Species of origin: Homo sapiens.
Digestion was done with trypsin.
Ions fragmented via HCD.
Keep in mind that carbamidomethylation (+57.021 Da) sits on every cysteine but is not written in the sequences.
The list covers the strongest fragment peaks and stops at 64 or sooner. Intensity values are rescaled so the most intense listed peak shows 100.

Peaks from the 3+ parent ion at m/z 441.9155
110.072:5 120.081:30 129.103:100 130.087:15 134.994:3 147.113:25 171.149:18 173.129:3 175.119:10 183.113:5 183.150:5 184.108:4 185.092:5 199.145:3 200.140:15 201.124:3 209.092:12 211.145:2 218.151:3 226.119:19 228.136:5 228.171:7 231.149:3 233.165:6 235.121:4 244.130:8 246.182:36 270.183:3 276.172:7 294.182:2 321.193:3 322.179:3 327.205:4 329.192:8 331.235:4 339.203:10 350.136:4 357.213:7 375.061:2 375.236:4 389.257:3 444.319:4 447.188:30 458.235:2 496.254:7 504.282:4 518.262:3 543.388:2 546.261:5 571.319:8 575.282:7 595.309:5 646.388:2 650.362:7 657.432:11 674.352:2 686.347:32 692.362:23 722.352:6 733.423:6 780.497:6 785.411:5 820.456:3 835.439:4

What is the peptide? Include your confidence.
1. DKLFKPSFDVK: confident

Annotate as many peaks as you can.
147.113 -> y1, 246.182 -> y2, 595.309 -> y5, 692.362 -> y6, 820.456 -> y7, 244.130 -> b2, 357.213 -> b3, 504.282 -> b4, 129.103 -> y1-H2O, 130.087 -> y1-NH3, 228.171 -> y2-H2O, 674.352 -> y6-H2O, 226.119 -> b2-H2O, 339.203 -> b3-H2O, 350.136 -> internal-SFD, 389.257 -> internal-KLF, 447.188 -> internal-PSFD, 120.081 -> immonium F